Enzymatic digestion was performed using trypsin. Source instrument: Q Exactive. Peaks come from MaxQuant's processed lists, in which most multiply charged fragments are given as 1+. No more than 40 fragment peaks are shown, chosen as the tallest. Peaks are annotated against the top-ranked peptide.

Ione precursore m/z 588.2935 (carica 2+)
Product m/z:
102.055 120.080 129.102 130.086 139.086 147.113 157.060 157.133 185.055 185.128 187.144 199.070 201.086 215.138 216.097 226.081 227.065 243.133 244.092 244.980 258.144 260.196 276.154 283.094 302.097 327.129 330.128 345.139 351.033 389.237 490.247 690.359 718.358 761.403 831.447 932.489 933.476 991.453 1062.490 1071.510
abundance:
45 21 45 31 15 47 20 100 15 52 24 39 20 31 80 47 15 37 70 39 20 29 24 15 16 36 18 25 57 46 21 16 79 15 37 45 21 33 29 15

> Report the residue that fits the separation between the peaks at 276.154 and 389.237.
gap=113.083; residue=leucine or isoleucine (L/I); residue mass=113.084

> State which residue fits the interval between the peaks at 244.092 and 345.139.
The gap comes to 101.047. The residue that fits is threonine (T), residue mass 101.048.

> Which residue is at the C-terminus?
K = lysine.

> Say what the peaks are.
147.113: y1 +K
276.154: y2 +E
389.237: y3 +L
718.358: y6 +EAE
831.447: y7 +L
932.489: y8 +T
244.092: b2 +NE
345.139: b3 +T
129.102: y1-H2O
130.086: y1-NH3
258.144: y2-H2O
226.081: b2-H2O
227.065: b2-NH3
327.129: b3-H2O
216.097: a2
187.144: internal TL-CO
201.086: internal EA
215.138: internal TL
243.133: internal LE
330.128: internal EAE
102.055: imm. E

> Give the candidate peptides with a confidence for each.
NETLEAELEK
Chance of being right: 0.99

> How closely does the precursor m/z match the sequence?
The calculated m/z comes out at 588.2932, for an error of +0.6 ppm.

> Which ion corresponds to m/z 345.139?
m/z 345.139 is b3: the first 3 residues (NET), charge 1+.

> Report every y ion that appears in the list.
y1, y2, y3, y6, y7 and y8.

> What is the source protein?
Tropomyosin (DASC09_036640, A0AAV5QNM2, Saccharomycopsis crataegensis), residues 50 to 59.